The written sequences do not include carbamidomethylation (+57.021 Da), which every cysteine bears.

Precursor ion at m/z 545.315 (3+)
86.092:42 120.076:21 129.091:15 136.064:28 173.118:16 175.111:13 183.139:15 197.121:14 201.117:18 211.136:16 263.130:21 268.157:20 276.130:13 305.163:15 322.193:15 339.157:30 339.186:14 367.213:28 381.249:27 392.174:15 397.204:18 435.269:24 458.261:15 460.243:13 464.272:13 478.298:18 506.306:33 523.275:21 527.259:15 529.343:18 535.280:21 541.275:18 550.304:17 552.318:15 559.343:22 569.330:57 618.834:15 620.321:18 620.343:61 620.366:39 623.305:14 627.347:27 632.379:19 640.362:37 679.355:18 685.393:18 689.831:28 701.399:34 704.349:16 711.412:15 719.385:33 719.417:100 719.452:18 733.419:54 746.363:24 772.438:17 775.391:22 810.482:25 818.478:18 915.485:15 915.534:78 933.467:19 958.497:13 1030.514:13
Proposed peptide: APLVPPGSPVVNALFR
Assignment confidence: 0.99
PTMs: none
Elemental formula: C77H124N20O19
Calculated mass: 1632.9352 Da
Explained intensity: 35%
Bond coverage: 11 of 15
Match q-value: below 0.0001
Taxon: Homo sapiens
Order taken from the database: A1-P2, L3-V4, P6-G7, F15-R16
Explained peaks: 322.19 [y(2)], 435.27 [y(3)], 506.31 [y(4)], 620.34 [y(5)], 818.48 [y(7)], 627.35 [y(12)^2], 733.42 [y(14)^2], 381.25 [b(4)], 478.30 [b(5)], 632.38 [b(7)], 719.42 [b(8)], 915.53 [b(10)], 305.16 [y(2)-17], 618.83 [y(12)-17^2], 701.40 [b(8)-18]

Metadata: Sample origin: Homo sapiens. Conditions of this sample: strain: induced pluripotent stem cell line 606A1, passage 46; material: cell lysate. The digesting enzyme was trypsin. The mass spectrometer used for acquisition was TripleTOF 5600.